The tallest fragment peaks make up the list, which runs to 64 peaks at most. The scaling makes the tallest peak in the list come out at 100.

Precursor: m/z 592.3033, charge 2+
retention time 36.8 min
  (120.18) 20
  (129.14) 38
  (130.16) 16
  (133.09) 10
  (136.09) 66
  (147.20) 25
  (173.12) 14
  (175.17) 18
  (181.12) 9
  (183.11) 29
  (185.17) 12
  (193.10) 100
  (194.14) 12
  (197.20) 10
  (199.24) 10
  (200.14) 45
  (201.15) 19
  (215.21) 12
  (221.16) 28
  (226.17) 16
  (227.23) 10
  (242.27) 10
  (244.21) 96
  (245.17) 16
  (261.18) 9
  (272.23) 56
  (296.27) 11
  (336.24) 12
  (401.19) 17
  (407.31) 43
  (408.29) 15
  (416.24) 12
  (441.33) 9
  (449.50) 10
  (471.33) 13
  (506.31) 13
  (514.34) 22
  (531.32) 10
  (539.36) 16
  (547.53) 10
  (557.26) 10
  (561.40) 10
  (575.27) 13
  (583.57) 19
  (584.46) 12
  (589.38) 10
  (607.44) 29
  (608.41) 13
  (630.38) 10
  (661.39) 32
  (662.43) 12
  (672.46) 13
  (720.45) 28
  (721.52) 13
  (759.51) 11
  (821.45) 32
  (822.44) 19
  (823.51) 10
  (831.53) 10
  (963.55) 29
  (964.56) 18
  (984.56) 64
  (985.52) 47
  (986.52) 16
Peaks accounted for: y1 at 147.20 | y2 at 244.21 | y3 at 407.31 | y4 at 506.31 | y5 at 607.44 | y6 at 720.45 | y8 at 963.55 | b2 at 221.16 | b3 at 336.24 | y1-H2O at 129.14 | y5-H2O at 589.38 | y7-NH3 at 831.53 | b6-NH3 at 661.39 | b7-H2O at 759.51 | a2 at 193.10 | precursor-H2O²⁺ at 583.57 | Imm-Y at 136.09 | y3 iso1 at 408.29 | y5 iso1 at 608.41 | b6-NH3 iso1 at 662.43 | y6 iso1 at 721.52 | y8 iso1 at 964.56
Candidates, best first: {"GYDQLTVYPK": "99%"}
PTMs: none
Formula: C55H82N12O17
Explained intensity: 47%
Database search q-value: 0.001
Measured neutral mass: 1182.592 Da
Residues the ladder does not order: G1-Y2

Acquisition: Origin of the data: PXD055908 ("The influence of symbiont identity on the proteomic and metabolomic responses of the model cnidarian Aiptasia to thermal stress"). Sample from Exaiptasia diaphana. Sample conditions: material: host tissue fraction (symbionts removed). Proteins were subjected to digestion with trypsin. The fragmentation method was HCD, and the measurements were made on Orbitrap Fusion Lumos. Fragment masses are of low resolution, good to about 0.5 m/z.